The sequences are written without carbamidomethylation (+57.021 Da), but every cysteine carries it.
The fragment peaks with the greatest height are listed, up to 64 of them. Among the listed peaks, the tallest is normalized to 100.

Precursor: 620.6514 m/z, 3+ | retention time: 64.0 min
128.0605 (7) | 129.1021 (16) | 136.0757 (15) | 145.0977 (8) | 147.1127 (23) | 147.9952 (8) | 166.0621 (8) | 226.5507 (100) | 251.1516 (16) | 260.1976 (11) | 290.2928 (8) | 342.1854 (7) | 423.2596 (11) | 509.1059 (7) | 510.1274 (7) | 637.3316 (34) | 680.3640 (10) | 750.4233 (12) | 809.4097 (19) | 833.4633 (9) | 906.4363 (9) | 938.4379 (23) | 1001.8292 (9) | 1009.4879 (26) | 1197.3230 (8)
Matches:
* IHSLGELTAEEQEYLK (0.99)
Modifications: none
Theoretical neutral mass: 1858.9313 Da
Bonds covered: 10 of 15
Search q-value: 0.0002
Protein: malate dehydrogenase (FOMPIDRAFT_1152597, S8DUW8)
Position in protein: 303-318
Precursor neutral mass: 1858.932 Da
Residues whose order the peaks leave open: I1-H2, S3-E6, Q12-E13
Peak annotations: y(1)-H2O = 129.10 | Imm-Y = 136.08 | y(1) = 147.11 | b(2) = 251.15 | y(2) = 260.20 | y(3) = 423.26 | b(6) = 637.33 | y(5) = 680.36 | b(7) = 750.42 | y(6) = 809.41 | b(8)-H2O = 833.46 | y(7) = 938.44 | y(8) = 1009.49

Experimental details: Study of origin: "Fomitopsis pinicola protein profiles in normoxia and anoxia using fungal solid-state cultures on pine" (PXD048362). The specimen is from Fomitopsis pinicola. Peptides were generated by digestion with trypsin. Tandem mass spectra were obtained on Orbitrap Exploris 480.